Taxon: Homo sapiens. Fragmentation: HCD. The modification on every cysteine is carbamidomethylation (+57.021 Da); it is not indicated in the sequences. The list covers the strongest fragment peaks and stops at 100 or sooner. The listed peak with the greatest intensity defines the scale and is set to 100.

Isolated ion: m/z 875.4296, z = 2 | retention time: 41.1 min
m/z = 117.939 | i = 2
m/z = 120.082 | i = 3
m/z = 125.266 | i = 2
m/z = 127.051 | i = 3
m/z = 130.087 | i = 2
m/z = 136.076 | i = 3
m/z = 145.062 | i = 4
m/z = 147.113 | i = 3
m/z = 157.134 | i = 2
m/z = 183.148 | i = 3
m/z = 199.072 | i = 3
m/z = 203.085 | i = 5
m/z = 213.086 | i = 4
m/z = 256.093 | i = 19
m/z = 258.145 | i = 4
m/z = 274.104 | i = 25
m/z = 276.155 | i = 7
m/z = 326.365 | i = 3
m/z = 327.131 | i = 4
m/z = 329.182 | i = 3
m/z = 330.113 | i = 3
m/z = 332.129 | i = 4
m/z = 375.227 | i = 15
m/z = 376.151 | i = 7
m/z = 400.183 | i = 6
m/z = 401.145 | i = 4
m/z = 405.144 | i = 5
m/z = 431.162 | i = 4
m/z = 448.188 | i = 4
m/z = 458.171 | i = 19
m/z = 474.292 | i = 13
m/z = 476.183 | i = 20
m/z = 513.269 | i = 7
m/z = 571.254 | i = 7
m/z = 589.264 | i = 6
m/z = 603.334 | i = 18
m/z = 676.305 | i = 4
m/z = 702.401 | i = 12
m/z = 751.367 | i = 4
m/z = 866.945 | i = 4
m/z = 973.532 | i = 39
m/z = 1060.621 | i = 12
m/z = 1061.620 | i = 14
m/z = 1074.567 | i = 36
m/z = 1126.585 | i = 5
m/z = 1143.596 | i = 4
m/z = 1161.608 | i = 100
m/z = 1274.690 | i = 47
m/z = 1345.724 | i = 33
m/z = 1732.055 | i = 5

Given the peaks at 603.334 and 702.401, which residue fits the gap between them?
The two peaks differ by 99.067; this matches valine (V), residue mass 99.068.

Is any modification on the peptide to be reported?
No, there is none to report.

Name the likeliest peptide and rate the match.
{"GSEMALSTGDVVEVVEK": "99%"}

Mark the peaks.
1161.608 y11
1274.690 y12
973.532 y9
1074.567 y10
1345.724 y13
274.104 b3
476.183 b5
256.093 b3-H2O
458.171 b5-H2O
603.334 y5
375.227 y3
474.292 y4
702.401 y6
571.254 b6-H2O
276.155 y2
589.264 b6
405.144 b4
203.085 MA internal
332.129 EMA internal
1143.596 y11-H2O
258.145 y2-H2O
145.062 b2
676.305 b7
448.188 a5
127.051 b2-H2O
147.113 y1
130.087 y1-NH3

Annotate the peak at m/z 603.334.
mz=603.334; ion=y5; description=the last 5 residues (EVVEK), charge 1+

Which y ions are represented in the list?
y1, y2, y3, y4, y5, y6, y9, y10, y11, y12 and y13.

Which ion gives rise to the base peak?
m/z 1161.608 is y11: the last 11 residues (STGDVVEVVEK), charge 1+.